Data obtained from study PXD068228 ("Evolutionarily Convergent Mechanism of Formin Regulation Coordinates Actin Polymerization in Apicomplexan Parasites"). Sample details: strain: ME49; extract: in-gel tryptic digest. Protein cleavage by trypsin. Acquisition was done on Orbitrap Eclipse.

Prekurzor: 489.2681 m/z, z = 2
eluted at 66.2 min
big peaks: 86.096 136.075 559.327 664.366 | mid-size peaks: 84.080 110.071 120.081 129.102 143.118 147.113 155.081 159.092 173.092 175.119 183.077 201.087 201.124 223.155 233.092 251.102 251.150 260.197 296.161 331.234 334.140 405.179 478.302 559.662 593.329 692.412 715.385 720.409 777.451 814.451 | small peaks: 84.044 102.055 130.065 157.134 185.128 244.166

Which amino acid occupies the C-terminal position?
K (lysine).

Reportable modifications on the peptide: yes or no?
No, there is none to report.

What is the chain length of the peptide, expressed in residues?
It contains 9 residues.

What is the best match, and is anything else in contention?
EALADFALK
Assignment confidence: 0.99
Close rivals: none found

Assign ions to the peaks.
ion	m/z
imm(E-H2O)	84.044
imm(K-NH3)	84.080
imm(L/I)	86.096
a1+	102.055
imm(F)	120.081
y1-H2O+	129.102
y1+	147.113
int. AL-CO	157.134
a2+	173.092
b2-H2O+	183.077
int. AL	185.128
b2+	201.087
y2+	260.197
b3-H2O+	296.161
y3+	331.234
int. ADF	334.140
int. ADFA	405.179
y4+	478.302
y5+	593.329
y6+	664.366
y7+	777.451

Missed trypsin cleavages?
Missed cleavages: none.